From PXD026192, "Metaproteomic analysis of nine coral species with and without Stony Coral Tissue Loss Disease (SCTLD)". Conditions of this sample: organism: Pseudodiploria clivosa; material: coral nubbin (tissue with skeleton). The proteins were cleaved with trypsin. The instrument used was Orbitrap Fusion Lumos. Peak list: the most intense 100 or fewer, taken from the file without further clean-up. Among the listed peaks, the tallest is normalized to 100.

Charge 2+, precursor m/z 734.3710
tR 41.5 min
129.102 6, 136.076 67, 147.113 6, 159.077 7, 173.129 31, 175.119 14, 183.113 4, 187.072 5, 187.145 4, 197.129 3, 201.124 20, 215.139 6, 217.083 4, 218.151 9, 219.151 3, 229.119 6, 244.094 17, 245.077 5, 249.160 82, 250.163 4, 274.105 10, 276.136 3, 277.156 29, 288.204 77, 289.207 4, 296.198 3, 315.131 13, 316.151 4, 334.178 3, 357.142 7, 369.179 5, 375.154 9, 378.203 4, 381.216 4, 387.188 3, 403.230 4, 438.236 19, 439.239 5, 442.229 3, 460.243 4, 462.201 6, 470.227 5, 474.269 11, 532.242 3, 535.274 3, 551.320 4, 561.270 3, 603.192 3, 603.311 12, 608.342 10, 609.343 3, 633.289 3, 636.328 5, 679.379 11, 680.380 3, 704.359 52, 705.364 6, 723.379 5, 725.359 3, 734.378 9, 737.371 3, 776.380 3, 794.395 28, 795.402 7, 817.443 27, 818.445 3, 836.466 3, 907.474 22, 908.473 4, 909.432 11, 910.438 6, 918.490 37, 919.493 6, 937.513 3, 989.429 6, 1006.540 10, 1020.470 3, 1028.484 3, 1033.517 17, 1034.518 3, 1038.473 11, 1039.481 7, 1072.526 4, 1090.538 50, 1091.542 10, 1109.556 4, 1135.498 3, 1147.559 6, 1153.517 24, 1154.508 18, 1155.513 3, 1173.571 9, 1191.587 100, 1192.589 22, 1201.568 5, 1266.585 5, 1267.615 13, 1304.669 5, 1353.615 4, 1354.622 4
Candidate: N[+0.9840]AGAFVIGTTSTEAK
ID confidence: very strong, 99%
Modifications: deamidation on N1
Molecular formula: C63H102N16O24
Explained intensity: 15%
Neutral mass: 1466.727 Da
Residues whose order the peaks leave open: N1-A2, S11-E13
Fragment ions:
* 147.113 = y1
* 218.151 = y2
* 535.274 = y5
* 636.328 = y6
* 737.371 = y7
* 794.395 = y8
* 907.474 = y9
* 1006.540 = y10
* 187.072 = b2
* 244.094 = b3
* 315.131 = b4
* 462.201 = b5
* 561.270 = b6
* 129.102 = y1-H2O
* 201.124 = y2-NH3
* 776.380 = y8-H2O
* 159.077 = a2
* 795.402 = y8 13C
* 908.473 = y9 13C